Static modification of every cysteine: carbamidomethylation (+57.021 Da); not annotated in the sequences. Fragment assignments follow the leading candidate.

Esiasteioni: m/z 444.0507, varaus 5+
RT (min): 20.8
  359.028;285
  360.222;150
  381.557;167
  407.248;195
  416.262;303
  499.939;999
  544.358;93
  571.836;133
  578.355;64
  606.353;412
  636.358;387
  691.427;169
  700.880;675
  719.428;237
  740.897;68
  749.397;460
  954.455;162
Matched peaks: 416.262: y3 | 544.358: y4 | 571.836: y9++ | 381.557: y9+++ | 636.358: y10++ | 700.880: y11++ | 749.397: y12++ | 499.939: y12+++ | 407.248: b3 | 606.353: b5 | 719.428: b6 | 360.222: b6++ | 740.897: y12-NH3++ | 578.355: a5
Rank 1: LRHAQLPEEARELEKQLR 90%
Mods: none
Molecular formula: C95H162N32O29
Monoisotopic mass: 2215.2185 Da
Precursor error: -0.6 ppm
Bonds covered: 8 of 17
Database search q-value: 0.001
Precursor neutral mass: 2215.217 Da

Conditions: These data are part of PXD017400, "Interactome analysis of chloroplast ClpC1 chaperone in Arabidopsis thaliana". Species of origin: Arabidopsis thaliana. Recorded for this sample: material: rosette leaf, StrepTactin affinity eluate. The protein sample was treated with trypsin for digestion. MS instrument: Q Exactive.